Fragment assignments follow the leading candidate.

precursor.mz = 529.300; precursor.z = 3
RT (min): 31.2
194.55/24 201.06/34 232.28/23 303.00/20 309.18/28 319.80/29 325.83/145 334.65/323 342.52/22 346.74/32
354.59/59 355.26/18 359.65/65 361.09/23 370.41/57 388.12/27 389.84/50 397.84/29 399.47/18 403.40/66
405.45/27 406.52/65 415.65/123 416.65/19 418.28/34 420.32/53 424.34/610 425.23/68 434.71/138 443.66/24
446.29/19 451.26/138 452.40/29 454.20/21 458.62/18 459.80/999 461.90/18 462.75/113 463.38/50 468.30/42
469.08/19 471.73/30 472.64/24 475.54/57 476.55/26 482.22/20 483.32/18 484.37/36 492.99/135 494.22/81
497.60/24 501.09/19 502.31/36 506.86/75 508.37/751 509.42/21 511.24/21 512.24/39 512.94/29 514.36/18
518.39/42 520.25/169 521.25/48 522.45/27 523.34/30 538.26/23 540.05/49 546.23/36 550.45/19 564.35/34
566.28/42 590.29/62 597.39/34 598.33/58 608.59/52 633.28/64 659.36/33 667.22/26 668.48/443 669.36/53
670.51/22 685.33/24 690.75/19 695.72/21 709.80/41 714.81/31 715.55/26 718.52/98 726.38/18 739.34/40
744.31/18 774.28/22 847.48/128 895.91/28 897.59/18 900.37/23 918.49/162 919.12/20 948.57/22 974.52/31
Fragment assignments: 451.26 is y1; 508.37 is y2; 668.48 is y3; 334.65 is y3²⁺; 739.34 is y4; 434.71 is y5²⁺; 418.28 is b1; 590.29 is b3; 718.52 is b4; 847.48 is b5; 424.34 is b5²⁺; 918.49 is b6; 459.80 is b6²⁺; 415.65 is b5-H2O²⁺ or b5-NH3²⁺; 452.40 is y1 M+1; 509.42 is y2 M+1; 669.36 is y3 M+1
Ranking:
1. (tmtpro)-LTAQEAC(cam)GK(tmtpro) [secure]
PTMs: a TMTpro tag on the N-terminus, carbamidomethylation on C7 and a TMTpro tag on K9; Explained intensity: 57%; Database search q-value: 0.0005; Protein: Chromodomain Y-like protein (CDYL, Q9Y232); Residues: 509-517; Protein's organism: Homo sapiens; Order taken from the database: T2-A3

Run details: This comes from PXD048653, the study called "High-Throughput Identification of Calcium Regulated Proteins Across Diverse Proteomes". The sample analysed here came from Homo sapiens. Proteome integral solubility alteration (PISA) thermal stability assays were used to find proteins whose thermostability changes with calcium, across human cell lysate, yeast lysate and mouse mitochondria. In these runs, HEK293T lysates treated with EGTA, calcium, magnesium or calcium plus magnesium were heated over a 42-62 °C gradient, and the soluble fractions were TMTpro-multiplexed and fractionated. Recorded for this sample: strain: HEK293T; material: cell lysate, soluble fraction after heating; treatment: thermal gradient 42-62 °C (PISA); fraction: 3. Digestion enzyme: trypsin. Mass spectrometer Orbitrap Eclipse, fragmentation CID. Expect fragment mass errors of up to 0.5 m/z.